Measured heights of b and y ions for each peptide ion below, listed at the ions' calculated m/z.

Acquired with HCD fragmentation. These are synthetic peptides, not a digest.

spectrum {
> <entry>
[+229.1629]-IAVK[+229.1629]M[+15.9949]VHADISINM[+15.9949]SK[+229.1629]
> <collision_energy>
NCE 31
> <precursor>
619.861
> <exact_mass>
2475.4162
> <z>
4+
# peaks
305.675 : 9 y3^2+
343.254 : 2 b1
362.697 : 21 y4^2+
376.276 : 29 y1
414.291 : 2 b2
418.598 : 15 b7^3+
419.239 : 4 y5^2+
435.812 : 3 b4^2+
442.277 : 12 b8^3+
454.241 : 2 y10^3+
462.755 : 2 y6^2+
463.308 : 70 y2
480.620 : 100 b9^3+
509.330 : 23 b5^2+
513.360 : 1 b3
518.314 : 40 b10^3+
547.325 : 68 b11^3+
558.864 : 13 b6^2+
585.020 : 9 b12^3+
610.343 : 30 y3
623.034 : 35 b13^3+
627.394 : 14 b7^2+
662.912 : 5 b8^2+
672.046 : 10 b14^3+
701.057 : 1 b15^3+
720.426 : 30 b9^2+
724.386 : 56 y4
776.968 : 19 b10^2+
820.484 : 32 b11^2+
837.470 : 9 y5
877.026 : 10 b12^2+
924.502 : 11 y6
934.047 : 9 b13^2+
1037.586 : 2 y7
1152.613 : 2 y8
}

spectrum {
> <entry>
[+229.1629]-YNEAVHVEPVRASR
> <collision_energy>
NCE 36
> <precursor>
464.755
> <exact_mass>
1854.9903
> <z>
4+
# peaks
175.119 : 16 y1
245.148 : 2 y4^2+
262.151 : 4 y2
333.188 : 13 y3
343.209 : 56 y6^2+
350.865 : 51 y9^3+
383.888 : 2 y10^3+
393.234 : 21 b1
407.567 : 1 y11^3+
407.730 : 29 y7^2+
457.264 : 85 y8^2+
489.289 : 1 y4
507.276 : 56 b2
521.780 : 3 b7^2+
525.794 : 76 y9^2+
575.328 : 21 y10^2+
586.301 : 7 b8^2+
610.847 : 7 y11^2+
636.319 : 100 b3
675.368 : 2 y12^2+
685.410 : 10 y6
707.356 : 80 b4
732.389 : 4 y13^2+
762.412 : 1 b11^2+
806.425 : 35 b5
814.453 : 7 y7
913.521 : 5 y8
}

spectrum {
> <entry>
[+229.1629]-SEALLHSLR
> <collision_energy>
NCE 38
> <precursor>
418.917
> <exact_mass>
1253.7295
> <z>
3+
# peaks
175.119 : 29 y1
256.651 : 34 y4^2+
288.203 : 7 y2
313.193 : 3 y5^2+
317.202 : 7 b1
375.235 : 46 y3
446.245 : 57 b2
512.294 : 51 y4
517.282 : 100 b3
625.378 : 16 y5
630.366 : 50 b4
738.462 : 2 y6
743.450 : 8 b5
}

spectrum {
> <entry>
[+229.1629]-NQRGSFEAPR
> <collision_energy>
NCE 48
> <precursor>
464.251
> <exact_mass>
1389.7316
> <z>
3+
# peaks
175.119 : 100 y1
272.172 : 35 y2
314.690 : 7 b3^2+
343.209 : 56 y3
344.213 : 55 b1
386.717 : 11 b5^2+
460.251 : 16 b6^2+
472.272 : 53 b2
524.270 : 4 y9^2+
524.772 : 33 b7^2+
619.320 : 12 y5
706.352 : 10 y6
763.373 : 31 y7
}

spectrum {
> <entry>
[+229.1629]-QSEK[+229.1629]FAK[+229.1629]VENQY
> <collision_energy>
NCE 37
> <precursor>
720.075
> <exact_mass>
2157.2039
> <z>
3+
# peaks
182.081 : 17 y1
310.140 : 9 y2
358.229 : 100 b1
424.183 : 6 y3
445.261 : 32 b2
466.284 : 47 b4^2+
539.818 : 41 b5^2+
574.303 : 70 b3
575.337 : 48 b6^2+
753.966 : 42 b7^2+
792.961 : 30 y9^2+
803.500 : 19 b8^2+
857.482 : 20 y10^2+
868.021 : 17 b9^2+
900.998 : 46 y11^2+
925.043 : 35 b10^2+
931.561 : 17 b4
1009.552 : 46 y6
1078.630 : 23 b5
1080.589 : 28 y7
1149.667 : 25 b6
1227.657 : 20 y8
}

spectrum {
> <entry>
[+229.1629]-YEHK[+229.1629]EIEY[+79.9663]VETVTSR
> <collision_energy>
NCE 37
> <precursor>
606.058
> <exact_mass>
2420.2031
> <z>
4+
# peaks
175.119 : 43 y1
262.151 : 11 y2
330.171 : 24 b3^2+
339.536 : 18 b4^3+
363.199 : 51 y3
382.550 : 99 b5^3+
393.234 : 6 b1
420.245 : 21 b6^3+
462.267 : 36 y4
463.259 : 75 b7^3+
508.800 : 22 b4^2+
522.276 : 22 b2
544.269 : 100 b8^3+
563.315 : 81 y5
573.321 : 72 b5^2+
577.292 : 6 b9^3+
629.863 : 27 b6^2+
692.357 : 58 y6
694.385 : 61 b7^2+
791.426 : 12 y7
815.900 : 49 b8^2+
865.434 : 7 b9^2+
929.955 : 5 b10^2+
1034.455 : 7 y8
}

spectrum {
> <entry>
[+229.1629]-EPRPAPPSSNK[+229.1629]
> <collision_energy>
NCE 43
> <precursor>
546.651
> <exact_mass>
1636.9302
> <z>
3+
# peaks
306.687 : 27 b3^2+
355.213 : 6 b4^2+
359.213 : 100 b1
376.276 : 17 y1
381.221 : 19 y5^2+
390.732 : 14 b5^2+
429.748 : 54 y6^2+
439.258 : 12 b6^2+
456.266 : 7 b2
487.785 : 4 b7^2+
490.319 : 14 y2
513.793 : 2 y8^2+
531.301 : 5 b8^2+
574.817 : 3 b9^2+
577.351 : 22 y3
612.367 : 7 b3
631.838 : 9 b10^2+
640.370 : 71 y10^2+
664.383 : 28 y4
709.419 : 2 b4
761.435 : 52 y5
780.457 : 6 b5
858.488 : 42 y6
929.525 : 2 y7
1026.578 : 10 y8
1061.594 : 1 b8
1262.669 : 2 b10
}

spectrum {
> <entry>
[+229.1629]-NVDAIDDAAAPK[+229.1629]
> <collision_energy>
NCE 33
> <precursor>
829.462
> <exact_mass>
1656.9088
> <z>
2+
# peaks
344.213 : 16 b1
376.276 : 12 y1
443.282 : 9 b2
473.328 : 100 y2
544.366 : 17 y3
558.308 : 45 b3
615.403 : 10 y4
629.346 : 15 b4
686.440 : 22 y5
742.430 : 10 b5
801.467 : 14 y6
857.457 : 20 b6
916.494 : 10 y7
972.484 : 32 b7
1029.578 : 7 y8
1043.521 : 12 b8
1100.615 : 15 y9
1114.558 : 25 b9
1185.595 : 29 b10
1215.642 : 6 y10
}

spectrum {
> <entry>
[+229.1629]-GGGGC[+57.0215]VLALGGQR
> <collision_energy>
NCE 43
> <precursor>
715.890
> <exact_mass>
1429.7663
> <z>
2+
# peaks
175.119 : 89 y1
287.192 : 24 b1
303.178 : 7 y2
344.213 : 13 b2
360.199 : 9 y3
401.235 : 10 b3
417.220 : 27 y4
458.256 : 22 b4
530.305 : 14 y5
601.342 : 16 y6
618.287 : 100 b5
714.426 : 12 y7
717.355 : 84 b6
813.494 : 6 y8
830.439 : 43 b7
901.476 : 26 b8
973.525 : 2 y9
1014.560 : 3 b9
1030.546 : 3 y10
1071.582 : 2 b10
1087.568 : 2 y11
1128.603 : 1 b11
1144.589 : 4 y12
}

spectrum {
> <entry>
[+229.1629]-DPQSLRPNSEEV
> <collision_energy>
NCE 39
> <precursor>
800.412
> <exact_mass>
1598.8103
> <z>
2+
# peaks
118.086 : 3 y1
247.129 : 1 y2
345.197 : 100 b1
442.250 : 2 b2
463.766 : 5 b6^2+
569.314 : 3 b8^2+
570.308 : 12 b3
657.341 : 13 b4
674.299 : 9 y6
677.352 : 4 b10^2+
741.873 : 3 b11^2+
770.425 : 7 b5
830.400 : 3 y7
943.484 : 3 y8
1030.516 : 3 y9
1158.575 : 3 y10
1255.628 : 58 y11
}

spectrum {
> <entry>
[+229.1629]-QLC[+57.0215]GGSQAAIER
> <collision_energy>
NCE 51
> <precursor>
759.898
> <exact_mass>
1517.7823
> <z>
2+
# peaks
175.119 : 87 y1
304.162 : 10 y2
358.229 : 100 b1
416.220 : 3 y8^2+
417.246 : 5 y3
471.313 : 39 b2
488.283 : 5 y4
559.320 : 6 y5
631.344 : 24 b3
687.378 : 3 y6
688.365 : 15 b4
745.386 : 26 b5
774.410 : 1 y7
831.432 : 3 y8
832.418 : 14 b6
888.453 : 3 y9
960.477 : 8 b7
1031.514 : 2 b8
1048.484 : 2 y10
}

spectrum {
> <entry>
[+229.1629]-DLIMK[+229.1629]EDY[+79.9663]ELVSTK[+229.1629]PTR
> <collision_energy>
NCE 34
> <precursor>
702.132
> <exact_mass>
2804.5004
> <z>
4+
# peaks
175.119 : 51 y1
345.197 : 45 b1
365.742 : 17 y4^2+
373.219 : 47 y3
416.266 : 18 y5^2+
458.281 : 29 b2
459.782 : 70 y6^2+
509.316 : 28 y7^2+
530.335 : 32 b5^2+
565.858 : 40 y8^2+
571.365 : 27 b3
594.857 : 23 b6^2+
630.380 : 3 y9^2+
652.370 : 100 b7^2+
745.721 : 17 y14^3+
751.895 : 34 y10^2+
773.885 : 11 b8^2+
783.416 : 5 y15^3+
809.408 : 11 y11^2+
811.770 : 19 b14^3+
821.111 : 15 y16^3+
838.406 : 36 b9^2+
877.804 : 22 b16^3+
894.948 : 18 b10^2+
918.557 : 10 y6
944.483 : 8 b11^2+
1017.625 : 5 y7
}